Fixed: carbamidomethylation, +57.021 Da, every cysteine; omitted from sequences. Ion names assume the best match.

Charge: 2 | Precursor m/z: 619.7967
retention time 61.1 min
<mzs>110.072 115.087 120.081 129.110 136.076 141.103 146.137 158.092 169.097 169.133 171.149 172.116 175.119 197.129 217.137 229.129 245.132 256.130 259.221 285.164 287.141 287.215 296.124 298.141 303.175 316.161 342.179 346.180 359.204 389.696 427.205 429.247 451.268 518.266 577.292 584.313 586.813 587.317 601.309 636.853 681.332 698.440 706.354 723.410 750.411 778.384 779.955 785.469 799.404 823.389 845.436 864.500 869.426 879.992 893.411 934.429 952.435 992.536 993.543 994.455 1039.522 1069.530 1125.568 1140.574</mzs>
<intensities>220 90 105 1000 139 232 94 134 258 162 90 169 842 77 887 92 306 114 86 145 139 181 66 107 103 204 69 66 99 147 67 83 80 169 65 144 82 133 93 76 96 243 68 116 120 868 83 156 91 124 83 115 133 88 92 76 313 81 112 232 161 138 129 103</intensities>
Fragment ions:
* 175.12 = y1
* 518.27 = y5
* 681.33 = y6
* 778.38 = y7
* 389.70 = y7^2
* 893.41 = y8
* 994.46 = y9
* 245.13 = b2
* 346.18 = b3
* 158.09 = y1-NH3
* 229.13 = y2-NH3
* 217.14 = a2
* 136.08 = imm Y
Call: MLTDPYGSQAR
Estimated confidence: near certain
Molecular formula: C52H83N15O18S
Monoisotopic mass: 1237.5761 Da
Bond coverage: 6 of 10
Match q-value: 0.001
From protein: Proline-rich transmembrane protein 3 (PRRT3, Q5FWE3)
Position in protein: 521-531
Peptide ends: one end was not made by the enzyme
Residues the ladder does not order: M1-L2, G7-A10

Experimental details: Species: Homo sapiens. The sample: material: brain tissue, entorhinal cortex; clinical group: Alzheimer's disease (Braak stage III-IV); extract: NAS-d3 chemical acetylation, unenriched peptides (global proteome and acetylome). Protein digestion was performed with trypsin. Note that the data were acquired on Q Exactive HF with HCD fragmentation.